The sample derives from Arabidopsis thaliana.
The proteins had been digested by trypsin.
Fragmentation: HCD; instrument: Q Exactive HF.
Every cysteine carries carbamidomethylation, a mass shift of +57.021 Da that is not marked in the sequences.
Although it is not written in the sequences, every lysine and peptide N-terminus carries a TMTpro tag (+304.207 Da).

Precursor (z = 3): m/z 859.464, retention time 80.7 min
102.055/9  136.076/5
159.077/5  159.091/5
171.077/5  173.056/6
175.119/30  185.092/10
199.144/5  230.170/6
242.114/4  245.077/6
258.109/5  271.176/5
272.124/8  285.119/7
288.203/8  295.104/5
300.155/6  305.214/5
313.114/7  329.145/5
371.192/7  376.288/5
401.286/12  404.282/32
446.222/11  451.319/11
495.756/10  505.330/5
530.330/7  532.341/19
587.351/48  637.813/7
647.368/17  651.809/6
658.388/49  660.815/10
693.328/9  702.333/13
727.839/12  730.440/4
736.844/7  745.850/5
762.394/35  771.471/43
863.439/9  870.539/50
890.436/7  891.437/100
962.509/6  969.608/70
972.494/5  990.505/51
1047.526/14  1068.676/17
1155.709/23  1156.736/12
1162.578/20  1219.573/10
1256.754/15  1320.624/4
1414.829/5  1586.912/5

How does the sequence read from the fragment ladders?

The precursor m/z of 859.464 at charge 3+ translates to a neutral mass of 2575.370 Da.

Starting from water plus a proton (19.018), the y series reads from the C-terminus:
y1 175.119: +156.101 = R
y2 288.203: +113.084 = L/I
y3 401.286: +113.083 = L/I
y4 530.330: +129.044 = E
y5 587.351: +57.021 = G
y6 658.388: +71.037 = A
y7 771.471: +113.083 = L/I
y8 870.539: +99.068 = V
y9 969.608: +99.069 = V
y10 1068.676: +99.068 = V
y11 1155.709: +87.033 = S
y12 1256.754: +101.045 = T
y14 1414.829: +158.075 = a gap, perhaps A + S, or G + T
From the final y ion to the whole peptide (MH+): 1161.55 = a gap that this step does not resolve

b fragments, read from the N-terminus, starting with one proton (1.007):
b1 404.282: +403.275 = V with the terminal +304.21
b2 532.341: +128.059 = Q
b3 647.368: +115.027 = D
b4 762.394: +115.026 = D
b5 891.437: +129.043 = E
b6 990.505: +99.068 = V
b7 1047.526: +57.021 = G
b9 1219.573: +172.047 = a gap, perhaps D + G
b10 1320.624: +101.051 = T

Joining the ladders at b 1047.526 and y 1414.829: 115.03 = D
Joining the ladders at b 1219.573 and y 1414.829: 57.02 = G

It matches VQDDEVGDGTTSVVVLAGELLR, which is 2575.367 Da by calculation. The mass differences alone cannot distinguish L from I.

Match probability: 0.99
Fragment ions:
ion	m/z
y1	175.12
y2	288.20
y3	401.29
y4	530.33
y5	587.35
y6	658.39
y7	771.47
y8	870.54
y9	969.61
y10	1068.68
y11	1155.71
y12	1256.75
y14	1414.83
b1	404.28
b2	532.34
b3	647.37
b4	762.39
b5	891.44
b6	990.51
b7	1047.53
b9	1219.57
b10	1320.62
y2-NH3	271.18
b6-H2O	972.49
a1	376.29
a5	863.44
a6	962.51
internal GT	159.08
internal GD	173.06
internal VV	199.14
internal DE	245.08
internal AGE	258.11
internal VGD	272.12
internal GEL	300.16
internal VGDG	329.15
internal LAGE	371.19
immonium E	102.06
tag ion	305.21